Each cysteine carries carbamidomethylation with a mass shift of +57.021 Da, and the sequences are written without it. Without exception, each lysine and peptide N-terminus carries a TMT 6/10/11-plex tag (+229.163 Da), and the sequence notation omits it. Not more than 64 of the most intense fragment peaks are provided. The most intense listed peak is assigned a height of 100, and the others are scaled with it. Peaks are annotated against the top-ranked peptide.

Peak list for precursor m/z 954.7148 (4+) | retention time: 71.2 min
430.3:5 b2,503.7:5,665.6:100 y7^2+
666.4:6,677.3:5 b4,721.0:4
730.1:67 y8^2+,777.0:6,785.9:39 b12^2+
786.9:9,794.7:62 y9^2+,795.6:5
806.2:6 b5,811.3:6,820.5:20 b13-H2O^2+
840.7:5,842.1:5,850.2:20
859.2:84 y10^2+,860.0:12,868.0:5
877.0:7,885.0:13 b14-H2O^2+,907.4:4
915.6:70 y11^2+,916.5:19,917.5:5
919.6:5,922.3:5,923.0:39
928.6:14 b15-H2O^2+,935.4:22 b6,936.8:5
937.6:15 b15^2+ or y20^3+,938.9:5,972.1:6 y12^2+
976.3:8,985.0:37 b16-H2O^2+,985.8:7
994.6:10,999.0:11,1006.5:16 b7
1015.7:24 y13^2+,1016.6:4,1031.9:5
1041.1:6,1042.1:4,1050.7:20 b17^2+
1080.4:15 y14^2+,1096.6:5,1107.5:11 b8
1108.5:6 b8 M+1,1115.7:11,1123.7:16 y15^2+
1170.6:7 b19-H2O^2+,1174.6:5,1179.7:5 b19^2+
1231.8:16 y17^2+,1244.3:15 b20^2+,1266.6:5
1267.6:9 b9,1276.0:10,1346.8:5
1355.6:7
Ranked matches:
  SISCEEATCSDTSESILEEEPQENQKK: 0.99
Matched intensity: 72% | Backbone bonds with an ion: 17 of 26 | Protein: Unconventional prefoldin RPB5 interactor 1 (URI1, O94763) | Measured neutral mass: 3814.830 Da | Residues whose order the peaks leave open: S1-I2, S3-C4, D11-T12, P21-K27

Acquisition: Species of origin: Homo sapiens. Digestion was done with trypsin. The instrument in this experiment was Orbitrap Fusion Lumos; ions were fragmented by CID. MS2 resolution: low (0.5 m/z tolerance).